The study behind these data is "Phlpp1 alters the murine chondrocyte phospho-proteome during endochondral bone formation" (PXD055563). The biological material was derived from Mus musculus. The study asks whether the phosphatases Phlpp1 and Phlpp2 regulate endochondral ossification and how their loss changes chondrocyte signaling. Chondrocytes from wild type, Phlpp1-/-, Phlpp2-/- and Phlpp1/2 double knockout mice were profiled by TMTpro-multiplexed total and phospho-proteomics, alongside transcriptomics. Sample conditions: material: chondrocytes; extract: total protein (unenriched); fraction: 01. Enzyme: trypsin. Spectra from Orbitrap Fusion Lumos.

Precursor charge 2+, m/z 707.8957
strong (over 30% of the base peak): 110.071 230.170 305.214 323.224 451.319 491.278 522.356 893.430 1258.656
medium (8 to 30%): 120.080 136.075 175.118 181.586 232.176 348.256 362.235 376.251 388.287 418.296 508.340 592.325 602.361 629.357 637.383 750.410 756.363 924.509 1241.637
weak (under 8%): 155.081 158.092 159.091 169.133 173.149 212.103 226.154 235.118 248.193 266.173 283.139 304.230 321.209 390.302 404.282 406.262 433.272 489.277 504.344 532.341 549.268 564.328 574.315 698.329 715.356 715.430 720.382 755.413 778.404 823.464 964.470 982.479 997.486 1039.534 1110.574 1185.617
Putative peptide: [+304.2071]-ADTWDAK[+304.2071]
Estimated confidence: 0.99
Chemical formula: C51[13C]14H101N11[15N]4O19 | Mass error: +1.4 ppm | Matched intensity: 41% | Backbone bonds with an ion: 6 of 6 | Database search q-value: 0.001 | From protein: E3 ubiquitin-protein ligase TRIP12 (Trip12, G5E870) | Position in protein: 1904-1910 | Precursor neutral mass: 1413.777 Da | Order not shown by the fragments: none
Assignments:
  451.32 y1
  522.36 y2
  637.38 y3
  823.46 y4
  924.51 y5
  1039.53 y6
  376.25 b1
  491.28 b2
  592.33 b3
  778.40 b4
  893.43 b5
  964.47 b6
  504.34 y2-H2O
  574.32 b3-H2O
  348.26 a1
  564.33 a3
  750.41 a4
  159.09 imm W
  305.21 tag ion